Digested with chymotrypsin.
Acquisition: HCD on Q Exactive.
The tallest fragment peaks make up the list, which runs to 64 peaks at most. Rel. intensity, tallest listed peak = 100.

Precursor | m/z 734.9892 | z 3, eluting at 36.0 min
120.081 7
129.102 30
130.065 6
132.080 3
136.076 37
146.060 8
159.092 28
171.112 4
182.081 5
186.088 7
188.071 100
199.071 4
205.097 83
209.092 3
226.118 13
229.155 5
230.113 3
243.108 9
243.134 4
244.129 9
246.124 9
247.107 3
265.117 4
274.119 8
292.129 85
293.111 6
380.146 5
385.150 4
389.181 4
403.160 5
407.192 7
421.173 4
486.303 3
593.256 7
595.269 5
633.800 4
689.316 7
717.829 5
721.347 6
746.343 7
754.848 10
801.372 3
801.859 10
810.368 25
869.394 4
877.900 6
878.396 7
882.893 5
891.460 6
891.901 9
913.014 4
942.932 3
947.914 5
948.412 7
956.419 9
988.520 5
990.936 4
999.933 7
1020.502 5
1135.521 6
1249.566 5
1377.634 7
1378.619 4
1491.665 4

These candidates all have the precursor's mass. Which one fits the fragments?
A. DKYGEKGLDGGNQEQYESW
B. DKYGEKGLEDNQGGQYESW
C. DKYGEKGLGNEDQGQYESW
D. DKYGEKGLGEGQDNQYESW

B fits best. Looking at matched b and y ions, we get 14 for A, 20 for B, 15 for C and 16 for D.

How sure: 99%
Annotation:
ion	m/z
y_2	292.129
y_1	205.097
immonium Y	136.076
immonium W	159.092
b_15++	810.368
b_2-H2O	226.118
b_15-NH3++	801.859
b_17++	956.419
int. NQ	243.108
b_2	244.129
b_16++	891.901
y_2-H2O	274.119
b_14++	746.343
int. QG	186.088
b_3	407.192
b_18++	999.933
b_12	1377.634
b_12++	689.316
b_5	593.256
b_17-NH3++ isotope	948.412
b_6	721.347
b_10	1135.521
int. YE	293.111
b_8	891.460
b_13++	717.829
b_11	1249.566
b_9	1020.502
y_3-H2O	403.160
int. YES	380.146
b_17-NH3++	947.914
b_16-H2O++	882.893
b_3-H2O	389.181
y_3	421.173
b_18-H2O++	990.936
int. YE-CO	265.117
b_14	1491.665
int. GL	171.112
int. LE	243.134
b_15-H2O++	801.372